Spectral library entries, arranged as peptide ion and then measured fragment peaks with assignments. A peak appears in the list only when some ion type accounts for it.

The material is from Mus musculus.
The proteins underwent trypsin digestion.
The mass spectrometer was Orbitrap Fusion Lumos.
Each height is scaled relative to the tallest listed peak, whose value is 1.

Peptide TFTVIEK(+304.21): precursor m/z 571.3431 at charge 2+
120.081 : 0.18 imm(F) | 173.128 : 0.31 TV-CO internal | 183.113 : 0.04 TV-H2O internal | 201.123 : 0.17 TV internal | 215.139 : 0.08 IE-CO internal | 221.128 : 1.00 a2
231.112 : 0.10 b2-H2O | 243.134 : 0.04 IE internal | 249.123 : 0.57 b2 | 305.214 : 0.35 cleaved tag | 332.160 : 0.79 b3-H2O | 350.171 : 0.26 b3
431.228 : 0.14 b4-H2O | 451.319 : 0.87 y1 | 562.352 : 0.15 y2-H2O | 580.362 : 0.85 y2 | 693.446 : 0.68 y3 | 792.514 : 0.14 y4
893.561 : 0.09 y5
Match probability: 98%

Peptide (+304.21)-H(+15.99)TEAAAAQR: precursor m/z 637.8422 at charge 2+
110.071 : 0.12 imm(H) | 158.092 : 0.19 y1-NH3 | 175.119 : 1.00 y1 | 286.150 : 0.22 y2-NH3 | 303.177 : 0.12 y2 | 357.187 : 0.11 y3-NH3
374.214 : 0.17 y3 | 380.201 : 0.52 b4++ | 415.719 : 0.26 b5++ | 445.252 : 0.17 y4 | 516.287 : 0.14 y5 | 587.325 : 0.64 y6
688.357 : 0.40 b3 | 716.367 : 0.18 y7 | 731.400 : 0.16 a4 | 759.394 : 0.45 b4 | 802.435 : 0.13 a5 | 817.414 : 0.17 y8
830.431 : 0.64 b5 | 901.468 : 0.54 b6 | 972.504 : 0.31 b7
Match probability: 90%

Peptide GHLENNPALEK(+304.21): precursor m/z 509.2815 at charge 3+
110.071 : 0.15 imm(H) | 141.102 : 0.05 PA-CO internal | 167.092 : 0.05 a2 | 169.097 : 0.06 PA internal | 195.087 : 0.26 b2 | 215.139 : 0.05 LE-CO internal
243.133 : 0.03 LE internal | 305.214 : 0.30 cleaved tag | 308.171 : 0.17 b3 | 324.640 : 0.08 b6-NH3++ | 333.153 : 0.09 b6++ | 437.214 : 0.12 b4
451.319 : 0.76 y1 | 471.219 : 0.04 LENN internal | 551.256 : 0.16 b5 | 562.351 : 0.14 y2-H2O | 580.361 : 0.36 y2 | 637.304 : 0.08 a6
647.288 : 0.03 b6-H2O | 648.273 : 0.20 b6-NH3 | 665.299 : 1.00 b6 | 693.445 : 0.35 y3 | 762.351 : 0.04 b7 | 764.482 : 0.04 y4
816.362 : 0.04 b8-NH3 | 833.388 : 0.07 b8
Match probability: 99%